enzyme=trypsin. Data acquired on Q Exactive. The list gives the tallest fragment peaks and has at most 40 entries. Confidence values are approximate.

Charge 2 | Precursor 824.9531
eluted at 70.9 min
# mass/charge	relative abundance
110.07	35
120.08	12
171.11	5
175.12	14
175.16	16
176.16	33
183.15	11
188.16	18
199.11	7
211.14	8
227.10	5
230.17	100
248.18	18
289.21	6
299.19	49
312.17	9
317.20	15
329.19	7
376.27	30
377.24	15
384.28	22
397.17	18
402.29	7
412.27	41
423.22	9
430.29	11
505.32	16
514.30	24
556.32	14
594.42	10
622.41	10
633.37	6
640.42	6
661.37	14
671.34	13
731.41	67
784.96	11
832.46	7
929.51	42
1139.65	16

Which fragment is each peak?
mz,ion
376.27,y1 +K[TMT6plex]
505.32,y2 +E
731.41,y4 +PE
832.46,y5 +T
929.51,y6 +P
1139.65,y8 +PL
397.17,b1 +[TMT6plex]-S[Phospho]
412.27,b2-H3PO4
622.41,b4-H3PO4
230.17,intact tag

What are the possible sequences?
[TMT6plex]-S[Phospho]LPLPTPEEK[TMT6plex] 0.99

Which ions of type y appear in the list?
y1, y2, y4, y5, y6 and y8.

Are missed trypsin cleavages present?
Count: 0.